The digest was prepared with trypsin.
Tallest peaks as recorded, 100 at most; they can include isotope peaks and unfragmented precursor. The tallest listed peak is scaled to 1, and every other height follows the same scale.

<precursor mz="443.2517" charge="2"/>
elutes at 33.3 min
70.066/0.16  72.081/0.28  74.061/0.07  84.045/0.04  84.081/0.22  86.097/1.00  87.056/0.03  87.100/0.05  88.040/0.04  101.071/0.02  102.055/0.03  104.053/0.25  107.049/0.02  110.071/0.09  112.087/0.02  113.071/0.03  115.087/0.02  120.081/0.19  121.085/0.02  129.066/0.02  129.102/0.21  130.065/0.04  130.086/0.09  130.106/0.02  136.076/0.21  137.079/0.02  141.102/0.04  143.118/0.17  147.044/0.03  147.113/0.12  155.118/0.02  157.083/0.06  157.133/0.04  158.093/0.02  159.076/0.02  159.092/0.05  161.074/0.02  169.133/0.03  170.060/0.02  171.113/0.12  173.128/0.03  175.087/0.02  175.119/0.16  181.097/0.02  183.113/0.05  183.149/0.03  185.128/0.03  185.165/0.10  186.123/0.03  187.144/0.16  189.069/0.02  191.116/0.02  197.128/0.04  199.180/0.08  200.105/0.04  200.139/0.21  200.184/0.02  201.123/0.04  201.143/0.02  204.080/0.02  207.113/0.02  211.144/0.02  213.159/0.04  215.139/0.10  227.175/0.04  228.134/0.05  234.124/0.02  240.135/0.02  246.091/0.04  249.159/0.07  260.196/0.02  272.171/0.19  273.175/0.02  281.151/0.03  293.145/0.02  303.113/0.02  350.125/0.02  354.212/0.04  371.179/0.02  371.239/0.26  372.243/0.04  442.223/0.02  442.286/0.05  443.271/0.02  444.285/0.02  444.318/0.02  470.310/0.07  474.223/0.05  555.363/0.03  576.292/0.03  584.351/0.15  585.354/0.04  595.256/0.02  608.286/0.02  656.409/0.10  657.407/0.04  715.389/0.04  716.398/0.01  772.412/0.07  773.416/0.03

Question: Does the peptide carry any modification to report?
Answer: Negative.

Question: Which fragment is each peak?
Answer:
86.10: Imm-L/I
72.08: Imm-V
371.24: y3
104.05: Imm-M
143.12: a2
175.12: y1
70.07: Imm-P
584.35: y5
171.11: b2
470.31: y4
772.41: y7
87.10: Imm-L/I iso1
354.21: y3-17
585.35: y5 iso1
246.09: internal-MN
197.13: internal-VP
372.24: y3 iso1
715.39: y6
169.13: internal-VP-28
773.42: y7 iso1
87.06: Imm-N
161.07: internal-GM-28
303.11: internal-GMN
158.09: y1-17
189.07: internal-GM
112.09: Imm-R-17
716.40: y6 iso1

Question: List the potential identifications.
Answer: LGMNVPVR (confidence 99%)

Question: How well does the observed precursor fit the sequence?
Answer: The calculated m/z is 443.2524, so the error is -1.5 ppm.

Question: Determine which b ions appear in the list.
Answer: b2.